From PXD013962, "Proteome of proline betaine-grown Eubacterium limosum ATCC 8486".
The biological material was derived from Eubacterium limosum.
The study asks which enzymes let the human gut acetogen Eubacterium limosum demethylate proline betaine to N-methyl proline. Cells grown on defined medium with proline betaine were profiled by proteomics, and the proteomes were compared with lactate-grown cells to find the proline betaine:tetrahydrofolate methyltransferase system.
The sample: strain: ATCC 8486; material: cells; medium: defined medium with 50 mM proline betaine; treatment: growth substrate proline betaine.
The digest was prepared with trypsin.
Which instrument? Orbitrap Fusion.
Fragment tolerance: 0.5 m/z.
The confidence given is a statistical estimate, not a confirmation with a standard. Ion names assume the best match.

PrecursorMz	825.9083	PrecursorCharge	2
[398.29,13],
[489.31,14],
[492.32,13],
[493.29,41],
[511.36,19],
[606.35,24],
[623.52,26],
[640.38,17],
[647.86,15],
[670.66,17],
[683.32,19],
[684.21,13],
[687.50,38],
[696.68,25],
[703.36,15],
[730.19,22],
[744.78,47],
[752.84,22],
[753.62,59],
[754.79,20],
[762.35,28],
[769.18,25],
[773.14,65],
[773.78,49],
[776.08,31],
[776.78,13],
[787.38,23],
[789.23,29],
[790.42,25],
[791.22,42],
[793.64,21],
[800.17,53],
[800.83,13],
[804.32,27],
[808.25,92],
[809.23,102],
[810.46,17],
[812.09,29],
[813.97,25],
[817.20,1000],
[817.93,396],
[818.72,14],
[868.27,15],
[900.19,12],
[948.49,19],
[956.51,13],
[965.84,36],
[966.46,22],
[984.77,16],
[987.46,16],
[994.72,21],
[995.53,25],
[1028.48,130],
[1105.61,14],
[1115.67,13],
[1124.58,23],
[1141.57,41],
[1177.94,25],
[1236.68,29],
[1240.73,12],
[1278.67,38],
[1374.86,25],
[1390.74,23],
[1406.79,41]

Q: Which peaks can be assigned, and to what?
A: b5-NH3 606.35 | parent-H2O++ 817.20 | y8 1028.48 | y9-NH3 1124.58 | y9 1141.57 | b10-NH3 1236.68 | y10 1278.67 | b11 1390.74

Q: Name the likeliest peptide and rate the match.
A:
1. QMIHIMQEELHNK (0.99)

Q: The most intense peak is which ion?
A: The peak at m/z 817.20 is parent-H2O++: the whole peptide after loss of water.

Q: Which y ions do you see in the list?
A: y8, y9 and y10.